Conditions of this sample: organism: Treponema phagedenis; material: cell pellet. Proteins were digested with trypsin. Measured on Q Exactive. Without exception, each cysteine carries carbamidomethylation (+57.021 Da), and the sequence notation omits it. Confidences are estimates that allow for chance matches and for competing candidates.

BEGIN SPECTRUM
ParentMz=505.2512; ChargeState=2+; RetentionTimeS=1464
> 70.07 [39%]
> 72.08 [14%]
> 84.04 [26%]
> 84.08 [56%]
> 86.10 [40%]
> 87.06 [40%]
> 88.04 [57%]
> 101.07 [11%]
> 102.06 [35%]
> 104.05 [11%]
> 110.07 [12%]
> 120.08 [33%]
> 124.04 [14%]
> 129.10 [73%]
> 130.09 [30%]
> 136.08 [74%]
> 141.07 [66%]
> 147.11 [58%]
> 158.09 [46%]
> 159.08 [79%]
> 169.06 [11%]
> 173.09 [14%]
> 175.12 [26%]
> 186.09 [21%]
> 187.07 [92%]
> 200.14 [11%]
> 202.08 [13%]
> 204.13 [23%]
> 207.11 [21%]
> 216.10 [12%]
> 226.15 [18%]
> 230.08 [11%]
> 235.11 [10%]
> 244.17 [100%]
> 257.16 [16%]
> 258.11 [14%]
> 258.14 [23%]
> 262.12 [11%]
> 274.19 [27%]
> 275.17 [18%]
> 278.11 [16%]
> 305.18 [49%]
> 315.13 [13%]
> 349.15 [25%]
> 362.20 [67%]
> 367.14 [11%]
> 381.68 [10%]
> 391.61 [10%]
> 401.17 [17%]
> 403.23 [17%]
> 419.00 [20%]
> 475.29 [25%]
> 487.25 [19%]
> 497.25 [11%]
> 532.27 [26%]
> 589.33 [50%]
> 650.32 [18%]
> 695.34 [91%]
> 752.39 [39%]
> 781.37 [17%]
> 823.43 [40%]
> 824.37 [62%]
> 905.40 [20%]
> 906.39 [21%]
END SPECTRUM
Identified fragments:
147.11: y1
275.17: y2
362.20: y3
475.29: y4
589.33: y5
752.39: y6
823.43: y7
187.07: b2
258.11: b3
129.10: y1-H2O
130.09: y1-NH3
257.16: y2-H2O
258.14: y2-NH3
169.06: b2-H2O
159.08: a2
349.15: int(AYN)
84.04: E-H2O immonium
84.08: K-NH3 immonium
86.10: L/I immonium
87.06: N immonium
101.07: Q immonium
102.06: E immonium
136.08: Y immonium
Best match: GEAYNISQK
Match confidence: 99%
Modifications: none
Formula: C43H68N12O16
Calculated mass: 1008.4876 Da
Cleavages seen: 7 of 8
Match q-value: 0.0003
Stretches of unproven order: G1-E2